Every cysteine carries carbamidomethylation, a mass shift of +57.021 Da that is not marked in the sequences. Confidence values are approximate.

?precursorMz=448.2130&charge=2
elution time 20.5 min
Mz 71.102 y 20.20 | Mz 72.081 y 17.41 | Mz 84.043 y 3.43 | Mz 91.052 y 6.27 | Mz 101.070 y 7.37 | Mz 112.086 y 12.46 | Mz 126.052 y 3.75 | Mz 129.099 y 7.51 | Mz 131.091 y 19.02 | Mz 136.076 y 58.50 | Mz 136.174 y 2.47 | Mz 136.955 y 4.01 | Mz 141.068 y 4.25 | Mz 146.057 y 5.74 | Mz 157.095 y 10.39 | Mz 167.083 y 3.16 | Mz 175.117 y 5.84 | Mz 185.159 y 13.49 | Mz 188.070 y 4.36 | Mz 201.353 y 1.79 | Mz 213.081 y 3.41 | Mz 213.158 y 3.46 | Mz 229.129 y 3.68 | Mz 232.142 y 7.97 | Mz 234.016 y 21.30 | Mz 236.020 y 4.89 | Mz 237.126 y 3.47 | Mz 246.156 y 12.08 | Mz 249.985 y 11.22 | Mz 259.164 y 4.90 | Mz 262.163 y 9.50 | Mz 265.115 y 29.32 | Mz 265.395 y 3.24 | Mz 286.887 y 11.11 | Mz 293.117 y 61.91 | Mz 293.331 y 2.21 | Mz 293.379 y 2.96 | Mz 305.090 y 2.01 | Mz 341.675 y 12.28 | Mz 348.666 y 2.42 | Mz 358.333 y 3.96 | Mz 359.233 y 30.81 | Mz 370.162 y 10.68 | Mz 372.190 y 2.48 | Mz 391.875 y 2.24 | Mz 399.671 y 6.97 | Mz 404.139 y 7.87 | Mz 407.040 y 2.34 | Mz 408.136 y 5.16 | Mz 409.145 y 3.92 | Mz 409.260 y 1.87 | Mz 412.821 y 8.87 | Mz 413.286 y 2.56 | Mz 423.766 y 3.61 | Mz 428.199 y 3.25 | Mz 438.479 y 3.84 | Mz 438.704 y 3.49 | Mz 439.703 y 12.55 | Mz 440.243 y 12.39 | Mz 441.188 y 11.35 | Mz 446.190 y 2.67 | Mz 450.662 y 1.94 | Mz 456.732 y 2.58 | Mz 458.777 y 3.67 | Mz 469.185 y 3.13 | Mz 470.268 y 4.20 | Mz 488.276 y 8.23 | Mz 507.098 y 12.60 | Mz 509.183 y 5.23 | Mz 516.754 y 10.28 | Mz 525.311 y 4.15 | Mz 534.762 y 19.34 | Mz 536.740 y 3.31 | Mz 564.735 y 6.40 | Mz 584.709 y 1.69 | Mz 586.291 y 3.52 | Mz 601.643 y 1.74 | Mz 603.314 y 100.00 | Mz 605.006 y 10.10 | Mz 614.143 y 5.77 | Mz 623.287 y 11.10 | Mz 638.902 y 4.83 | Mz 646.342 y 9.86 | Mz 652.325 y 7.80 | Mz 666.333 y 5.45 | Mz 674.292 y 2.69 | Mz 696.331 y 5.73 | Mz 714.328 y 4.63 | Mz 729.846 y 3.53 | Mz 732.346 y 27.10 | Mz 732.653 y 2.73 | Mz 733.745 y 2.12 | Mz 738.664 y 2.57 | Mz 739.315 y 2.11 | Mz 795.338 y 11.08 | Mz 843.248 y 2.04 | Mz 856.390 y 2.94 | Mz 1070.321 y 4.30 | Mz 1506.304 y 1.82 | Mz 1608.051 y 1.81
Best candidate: YQ[Deamidated]DELAR (0.99)
Molecular formula: C38H58N10O15; Precursor mass error: +3.5 ppm; Matched intensity: 43%; Bonds covered: 6 of 6; Protein match: ATPase family AAA domain-containing protein 3 (L484_014591, W9RLP8); Order not shown by the fragments: none
Identified fragments: {"imm E-H2O": 84.043, "imm R-NH3": 112.086, "imm Y": 136.076, "y_1+": 175.117, "y_2-NH3+": 229.129, "y_2+": 246.156, "a_2+": 265.115, "b_2+": 293.117, "y_3+": 359.233, "b_3+": 408.136, "parent-NH3++": 439.703, "y_4-H2O+": 470.268, "y_4+": 488.276, "y_5-NH3+": 586.291, "y_5+": 603.314, "y_6-H2O+": 714.328, "y_6+": 732.346}

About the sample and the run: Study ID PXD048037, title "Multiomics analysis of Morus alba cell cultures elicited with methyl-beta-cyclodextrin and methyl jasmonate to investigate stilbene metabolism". The sample analysed here came from Morus alba. Sample conditions: material: suspension culture cells; extract: total protein, phenol extraction, tryptic digest. Proteolysis was carried out with trypsin. Mass spectrometer 6550 iFunnel Q-TOF LC/MS, fragmentation CID.